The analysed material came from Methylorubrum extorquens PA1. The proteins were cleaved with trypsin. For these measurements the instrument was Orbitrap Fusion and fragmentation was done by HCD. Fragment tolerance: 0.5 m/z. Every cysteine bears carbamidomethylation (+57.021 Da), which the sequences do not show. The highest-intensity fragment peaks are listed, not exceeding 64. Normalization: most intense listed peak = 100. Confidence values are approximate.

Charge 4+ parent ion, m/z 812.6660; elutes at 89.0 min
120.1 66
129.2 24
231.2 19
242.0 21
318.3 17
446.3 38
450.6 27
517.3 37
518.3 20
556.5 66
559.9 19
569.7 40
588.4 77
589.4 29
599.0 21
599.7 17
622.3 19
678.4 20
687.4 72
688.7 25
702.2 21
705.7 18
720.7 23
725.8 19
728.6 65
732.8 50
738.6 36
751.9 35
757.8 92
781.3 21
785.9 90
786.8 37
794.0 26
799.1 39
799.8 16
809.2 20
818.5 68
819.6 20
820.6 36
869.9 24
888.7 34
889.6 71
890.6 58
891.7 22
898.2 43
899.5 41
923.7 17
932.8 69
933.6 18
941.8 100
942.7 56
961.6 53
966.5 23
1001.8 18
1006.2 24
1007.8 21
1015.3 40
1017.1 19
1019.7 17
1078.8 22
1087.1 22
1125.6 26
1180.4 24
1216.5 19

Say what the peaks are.
y4 at 517.3, y5 +A at 588.4, y6 +V at 687.4, y7 +M at 818.5, y8 +A at 889.6, y11(2+) +TGA at 559.9, y29(3+) at 1017.1, b4 at 446.3, b10(2+) at 569.7, b15(3+) at 556.5, b17(2+) +AG at 898.2, b18(2+) +S at 941.8, b19(2+) +F at 1015.3, b23(2+) at 1180.4, b19-H2O(2+) at 1006.2, y19(2+) or b18-H2O(2+) at 932.8, imm(F) at 120.1, y5 iso1 at 589.4, y7 iso1 at 819.6

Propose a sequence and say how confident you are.
KAFVPPFVNHVFADPAGSFTTGAAMVAEVNR
Chance of being right: 99%

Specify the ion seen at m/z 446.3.
The signal at m/z 446.3 is annotated b4: the first 4 residues (KAFV), charge 1+.